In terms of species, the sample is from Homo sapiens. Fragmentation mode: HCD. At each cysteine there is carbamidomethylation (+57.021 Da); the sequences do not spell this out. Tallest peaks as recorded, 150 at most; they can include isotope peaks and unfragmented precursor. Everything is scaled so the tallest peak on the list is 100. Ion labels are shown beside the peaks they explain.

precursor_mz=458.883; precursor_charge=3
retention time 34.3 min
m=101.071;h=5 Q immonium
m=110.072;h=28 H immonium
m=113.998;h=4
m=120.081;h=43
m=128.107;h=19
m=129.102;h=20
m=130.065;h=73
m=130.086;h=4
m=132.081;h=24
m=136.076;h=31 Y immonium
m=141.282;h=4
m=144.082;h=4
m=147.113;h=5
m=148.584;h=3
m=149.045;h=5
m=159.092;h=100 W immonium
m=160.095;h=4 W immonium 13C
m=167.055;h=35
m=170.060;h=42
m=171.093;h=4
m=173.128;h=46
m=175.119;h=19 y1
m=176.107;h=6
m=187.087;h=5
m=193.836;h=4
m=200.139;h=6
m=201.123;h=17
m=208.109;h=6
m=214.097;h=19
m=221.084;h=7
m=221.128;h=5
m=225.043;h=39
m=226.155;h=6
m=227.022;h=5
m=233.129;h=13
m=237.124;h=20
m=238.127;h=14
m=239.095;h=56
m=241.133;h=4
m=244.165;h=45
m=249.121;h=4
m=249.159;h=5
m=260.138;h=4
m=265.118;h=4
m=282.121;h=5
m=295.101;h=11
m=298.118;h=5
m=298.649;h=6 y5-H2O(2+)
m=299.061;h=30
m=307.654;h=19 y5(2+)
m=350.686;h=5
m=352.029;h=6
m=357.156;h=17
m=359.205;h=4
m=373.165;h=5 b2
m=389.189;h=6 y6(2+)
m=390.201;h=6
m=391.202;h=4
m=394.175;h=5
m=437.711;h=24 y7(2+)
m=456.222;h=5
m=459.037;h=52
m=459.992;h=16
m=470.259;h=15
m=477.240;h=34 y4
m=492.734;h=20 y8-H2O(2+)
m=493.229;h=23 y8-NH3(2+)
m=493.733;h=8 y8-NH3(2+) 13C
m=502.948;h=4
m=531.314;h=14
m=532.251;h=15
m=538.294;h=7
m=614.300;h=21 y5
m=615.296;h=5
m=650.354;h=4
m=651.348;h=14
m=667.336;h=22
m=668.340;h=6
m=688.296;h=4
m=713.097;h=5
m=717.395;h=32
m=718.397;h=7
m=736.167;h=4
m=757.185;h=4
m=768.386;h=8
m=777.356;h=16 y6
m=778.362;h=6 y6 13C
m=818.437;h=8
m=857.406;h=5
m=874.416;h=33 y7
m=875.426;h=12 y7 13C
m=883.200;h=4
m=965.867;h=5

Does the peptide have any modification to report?
No, none to report.

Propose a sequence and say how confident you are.
WWQPYHSSQR, 0.99

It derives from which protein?
Reelin (RELN, P78509), residues 841 to 850.

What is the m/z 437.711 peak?
The peak at m/z 437.711 is assigned to y7(2+), which represents the last 7 residues (PYHSSQR), charge 2+.

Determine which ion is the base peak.
The identity of the m/z 159.092 peak is W immonium: the immonium ion of tryptophan.